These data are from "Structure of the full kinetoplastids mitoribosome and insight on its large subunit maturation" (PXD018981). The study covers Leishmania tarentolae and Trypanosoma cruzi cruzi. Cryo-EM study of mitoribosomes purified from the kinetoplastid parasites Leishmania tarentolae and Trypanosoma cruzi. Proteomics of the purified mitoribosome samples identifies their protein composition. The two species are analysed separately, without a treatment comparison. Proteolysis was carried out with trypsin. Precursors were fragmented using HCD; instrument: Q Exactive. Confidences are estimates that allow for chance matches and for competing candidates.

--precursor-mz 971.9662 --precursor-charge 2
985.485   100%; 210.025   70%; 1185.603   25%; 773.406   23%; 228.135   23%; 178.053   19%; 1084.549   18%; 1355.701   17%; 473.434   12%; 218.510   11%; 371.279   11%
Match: AGQNGC[Carbamidomethyl]GLTVPDGGWGQRL (very likely)
Modifications: carbamidomethylation on C6 | Molecular formula: C81H127N27O27S | Bonds covered: 5 of 18 | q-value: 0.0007 | Protein: Uncharacterized protein (LtaPh_3522700, A0A640KYY4) | Observed mass: 1941.918 Da | Specificity: one end was not made by the enzyme
Annotated peaks:
mz,ion
773.41,y7
985.49,y9
1084.55,y10
1185.60,y11
1355.70,y13